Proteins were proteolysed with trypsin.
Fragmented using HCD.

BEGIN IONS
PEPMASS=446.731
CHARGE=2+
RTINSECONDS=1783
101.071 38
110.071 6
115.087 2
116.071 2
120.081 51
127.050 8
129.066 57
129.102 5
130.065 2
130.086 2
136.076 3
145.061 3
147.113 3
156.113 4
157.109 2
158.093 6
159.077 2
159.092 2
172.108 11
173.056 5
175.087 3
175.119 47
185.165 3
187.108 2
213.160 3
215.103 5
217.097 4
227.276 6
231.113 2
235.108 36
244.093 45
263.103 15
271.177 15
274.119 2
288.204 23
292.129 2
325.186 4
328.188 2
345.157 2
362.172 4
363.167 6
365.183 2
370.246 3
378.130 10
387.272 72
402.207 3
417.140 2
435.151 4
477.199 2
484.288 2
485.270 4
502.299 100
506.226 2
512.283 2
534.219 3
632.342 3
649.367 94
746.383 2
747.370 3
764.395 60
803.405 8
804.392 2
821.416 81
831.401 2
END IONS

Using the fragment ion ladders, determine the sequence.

Precursor at m/z 446.731 and 2+, hence neutral mass 891.447 Da.

The y ladder begins at 19.018 (water plus a proton) and is read from the C-terminus:
y1 175.119: +156.101 = R
y2 288.204: +113.085 = L/I
y3 387.272: +99.068 = V
y4 502.299: +115.027 = D
y5 649.367: +147.068 = F
y6 764.395: +115.028 = D
y7 821.416: +57.021 = G
Between the last y ion and the whole peptide (MH+): 71.04 = A

Reading the b ions from the N-terminus, with a proton (1.007) as the start:
b? 129.066: +128.059 = a gap, perhaps Q, or A + G
b? 244.093: +115.027 = D

Matched peptide: AGDFDVLR. Calculated mass: 891.445 Da. Telling L from I takes more than these masses.

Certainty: 99%
Explained peaks: 175.119 is y1 | 288.204 is y2 | 387.272 is y3 | 502.299 is y4 | 649.367 is y5 | 325.186 is y5 2+ | 764.395 is y6 | 821.416 is y7 | 129.066 is b2 | 244.093 is b3 | 157.109 is y1-H2O | 158.093 is y1-NH3 | 271.177 is y2-NH3 | 370.246 is y3-NH3 | 484.288 is y4-H2O | 485.270 is y4-NH3 | 632.342 is y5-NH3 | 746.383 is y6-H2O | 747.370 is y6-NH3 | 803.405 is y7-H2O | 804.392 is y7-NH3 | 402.207 is y7-H2O 2+ | 101.071 is a2 | 145.061 is int(GD-CO) | 173.056 is int(GD) | 185.165 is int(VL-CO) | 187.108 is int(DV-CO) | 213.160 is int(VL) | 215.103 is int(DV) | 235.108 is int(DF-CO) | 263.103 is int(DF) | 328.188 is int(DVL) | 362.172 is int(FDV) | 378.130 is int(DFD) | 435.151 is int(GDFD) | 477.199 is int(DFDV) | 120.081 is imm F